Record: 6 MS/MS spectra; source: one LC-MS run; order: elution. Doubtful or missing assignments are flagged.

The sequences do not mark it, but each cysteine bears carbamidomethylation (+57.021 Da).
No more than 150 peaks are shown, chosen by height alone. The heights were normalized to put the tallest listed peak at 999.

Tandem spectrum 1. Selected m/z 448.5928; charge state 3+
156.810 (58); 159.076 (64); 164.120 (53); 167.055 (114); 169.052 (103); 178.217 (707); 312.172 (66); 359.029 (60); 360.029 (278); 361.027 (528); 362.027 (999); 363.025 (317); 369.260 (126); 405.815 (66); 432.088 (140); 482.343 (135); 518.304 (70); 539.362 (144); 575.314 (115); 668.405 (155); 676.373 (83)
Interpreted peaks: 575.314 -> y4; 369.260 -> b3; 482.343 -> b4; 539.362 -> b5; 668.405 -> b6
Best match: RVLLGETGK(gg)EK [95%]

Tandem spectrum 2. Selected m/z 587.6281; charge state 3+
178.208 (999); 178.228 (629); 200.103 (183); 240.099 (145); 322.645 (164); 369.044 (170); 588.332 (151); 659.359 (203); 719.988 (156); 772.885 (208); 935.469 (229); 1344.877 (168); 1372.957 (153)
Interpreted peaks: 659.359 -> y4; 935.469 -> y6; 200.103 -> b2; 772.885 -> y11-NH3(2+)
Best match: AQQQLEQEFNQK(gg)R [90%]

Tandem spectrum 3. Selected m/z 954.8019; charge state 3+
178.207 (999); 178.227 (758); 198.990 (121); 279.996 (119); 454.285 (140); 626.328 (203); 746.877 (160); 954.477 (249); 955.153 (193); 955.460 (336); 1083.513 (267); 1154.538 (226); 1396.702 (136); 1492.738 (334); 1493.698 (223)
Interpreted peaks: 626.328 -> y5; 1083.513 -> y10; 1154.538 -> y11; 1492.738 -> y15; 746.877 -> y15(2+)
Best match: LGPASAADTGSEAK(gg)PGALAEGAAEPEPQR [60%]; or something else [40%]

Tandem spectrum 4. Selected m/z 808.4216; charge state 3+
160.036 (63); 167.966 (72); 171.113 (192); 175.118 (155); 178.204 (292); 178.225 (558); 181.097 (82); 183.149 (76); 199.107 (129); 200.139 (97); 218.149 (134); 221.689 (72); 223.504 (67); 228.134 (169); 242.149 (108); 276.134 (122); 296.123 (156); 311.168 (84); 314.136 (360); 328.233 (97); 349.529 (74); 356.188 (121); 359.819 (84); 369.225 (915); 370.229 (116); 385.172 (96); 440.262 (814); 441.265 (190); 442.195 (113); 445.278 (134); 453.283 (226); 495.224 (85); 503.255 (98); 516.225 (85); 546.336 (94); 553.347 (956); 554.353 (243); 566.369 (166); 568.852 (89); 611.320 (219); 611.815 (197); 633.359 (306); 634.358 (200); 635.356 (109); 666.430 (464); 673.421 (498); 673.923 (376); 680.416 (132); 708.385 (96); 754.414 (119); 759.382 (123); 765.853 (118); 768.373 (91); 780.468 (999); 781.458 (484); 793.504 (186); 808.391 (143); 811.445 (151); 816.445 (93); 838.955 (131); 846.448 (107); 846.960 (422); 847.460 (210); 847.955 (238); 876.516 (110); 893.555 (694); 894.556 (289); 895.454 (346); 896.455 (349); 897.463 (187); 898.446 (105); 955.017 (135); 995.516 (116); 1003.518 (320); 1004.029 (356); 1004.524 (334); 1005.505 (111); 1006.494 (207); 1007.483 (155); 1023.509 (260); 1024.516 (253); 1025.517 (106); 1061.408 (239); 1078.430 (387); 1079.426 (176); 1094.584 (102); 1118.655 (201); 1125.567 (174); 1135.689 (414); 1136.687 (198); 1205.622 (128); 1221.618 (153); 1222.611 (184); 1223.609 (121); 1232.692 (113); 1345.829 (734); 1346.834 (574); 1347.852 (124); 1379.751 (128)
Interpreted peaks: 175.118 -> y1; 369.225 -> y3; 440.262 -> y4; 553.347 -> y5; 666.430 -> y6; 780.468 -> y7; 893.555 -> y8; 1135.689 -> y9; 1345.829 -> y11; 673.421 -> y11(2+); 242.149 -> b3; 356.188 -> b4; 516.225 -> b5; 1078.430 -> b10; 765.853 -> b13(2+); 876.516 -> y8-NH3; 1118.655 -> y9-NH3; 1061.408 -> b10-NH3; 171.113 -> int. GL; 200.139 -> int. LN-CO; 228.134 -> int. LN; 453.283 -> int. PIK(gg); 566.369 -> int. PIK(gg)I; 370.229 -> y3 M+1; 441.265 -> y4 M+1; 554.353 -> y5 M+1; 673.923 -> y11(2+) M+1; 894.556 -> y8 M+1; 1079.426 -> b10 M+1; 1136.687 -> y9 M+1; 1346.834 -> y11 M+1
Best match: AGLNCSTENMPIK(gg)INLIAPPR [99%]

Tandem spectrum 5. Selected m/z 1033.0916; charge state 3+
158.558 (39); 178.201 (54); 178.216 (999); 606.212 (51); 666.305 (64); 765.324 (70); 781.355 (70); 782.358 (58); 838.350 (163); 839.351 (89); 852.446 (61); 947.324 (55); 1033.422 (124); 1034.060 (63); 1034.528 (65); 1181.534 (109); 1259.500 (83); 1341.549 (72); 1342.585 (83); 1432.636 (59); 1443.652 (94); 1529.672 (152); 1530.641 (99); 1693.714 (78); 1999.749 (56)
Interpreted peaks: 666.305 -> y5; 838.350 -> y7; 1181.534 -> y9; 1341.549 -> y10; 1529.672 -> y12; 765.324 -> y12(2+); 947.324 -> b8-NH3; 1999.749 -> b16-H2O; 839.351 -> y7 M+1
Best match: PNQGEDCYFFFYSTCTK(gg)GDSCPFR [60%]; or something else [40%]

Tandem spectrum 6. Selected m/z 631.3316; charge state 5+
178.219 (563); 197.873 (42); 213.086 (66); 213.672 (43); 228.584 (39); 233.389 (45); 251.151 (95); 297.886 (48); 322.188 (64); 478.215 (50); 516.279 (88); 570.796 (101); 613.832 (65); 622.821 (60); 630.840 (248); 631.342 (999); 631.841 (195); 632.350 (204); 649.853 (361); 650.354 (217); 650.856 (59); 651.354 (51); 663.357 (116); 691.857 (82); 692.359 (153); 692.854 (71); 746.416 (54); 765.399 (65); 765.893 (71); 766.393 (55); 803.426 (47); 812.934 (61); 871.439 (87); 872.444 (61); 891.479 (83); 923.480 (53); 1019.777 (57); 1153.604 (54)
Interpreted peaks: 649.853 -> y10(2+); 251.151 -> b2; 322.188 -> b3; 570.796 -> b10(2+); 691.857 -> b12(2+); 765.399 -> b13(2+); 871.439 -> b15(2+); 803.426 -> y13-H2O(2+); 650.354 -> y10(2+) M+1; 650.856 -> y10(2+) M+2; 651.354 -> y10(2+) M+3
Best match: LHAIIDPNHEIEFPDIPEK(gg)DLQDVLK [70%]; or LHAIIDPNHEIEFPDIPEKDLQDVLK(gg) [15%]
The fragments leave the site open.

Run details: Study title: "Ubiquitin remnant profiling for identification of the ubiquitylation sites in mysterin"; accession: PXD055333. Sample organism: Homo sapiens. The sample: strain: HEK293T; material: cells; genotype: mysterin RING finger mutant (H4014N) overexpression; extract: K-ε-GG ubiquitin remnant peptide enrichment. Protein cleavage by trypsin. Instrument = Orbitrap Fusion Lumos; fragmentation = HCD.